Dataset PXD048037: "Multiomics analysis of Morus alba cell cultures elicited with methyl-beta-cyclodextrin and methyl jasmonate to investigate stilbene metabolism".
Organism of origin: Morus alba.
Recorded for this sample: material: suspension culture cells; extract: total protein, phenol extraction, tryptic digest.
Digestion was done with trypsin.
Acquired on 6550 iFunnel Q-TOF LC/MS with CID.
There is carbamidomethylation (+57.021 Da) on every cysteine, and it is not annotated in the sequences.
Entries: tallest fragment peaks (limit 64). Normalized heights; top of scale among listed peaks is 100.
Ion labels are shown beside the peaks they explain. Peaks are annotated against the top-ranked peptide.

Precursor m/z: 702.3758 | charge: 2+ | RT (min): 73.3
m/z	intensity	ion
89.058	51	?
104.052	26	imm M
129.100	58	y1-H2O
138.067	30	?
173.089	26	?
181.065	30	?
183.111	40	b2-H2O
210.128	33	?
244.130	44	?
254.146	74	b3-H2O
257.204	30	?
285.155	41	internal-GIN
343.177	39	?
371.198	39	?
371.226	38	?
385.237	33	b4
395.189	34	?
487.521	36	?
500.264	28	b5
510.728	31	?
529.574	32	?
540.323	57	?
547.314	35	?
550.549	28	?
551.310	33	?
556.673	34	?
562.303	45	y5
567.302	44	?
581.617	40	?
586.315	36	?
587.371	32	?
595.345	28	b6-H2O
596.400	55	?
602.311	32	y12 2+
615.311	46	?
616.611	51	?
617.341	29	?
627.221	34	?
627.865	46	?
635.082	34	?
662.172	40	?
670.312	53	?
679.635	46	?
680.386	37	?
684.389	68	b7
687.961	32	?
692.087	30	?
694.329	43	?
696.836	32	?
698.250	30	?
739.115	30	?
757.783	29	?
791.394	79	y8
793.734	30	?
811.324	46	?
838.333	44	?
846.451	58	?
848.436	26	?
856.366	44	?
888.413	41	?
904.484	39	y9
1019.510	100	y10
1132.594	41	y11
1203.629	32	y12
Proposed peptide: VTALDLAASGINMK
Match confidence: 90%
Competing matches: none found
Molecular formula: C60H106N16O20S
Monoisotopic mass: 1402.7490 Da
Intensity explained: 30%
Protein: (S)-hydroxynitrile lyase (L484_020273, W9QGW4)
Residues: 44-57
Measured neutral mass: 1402.737 Da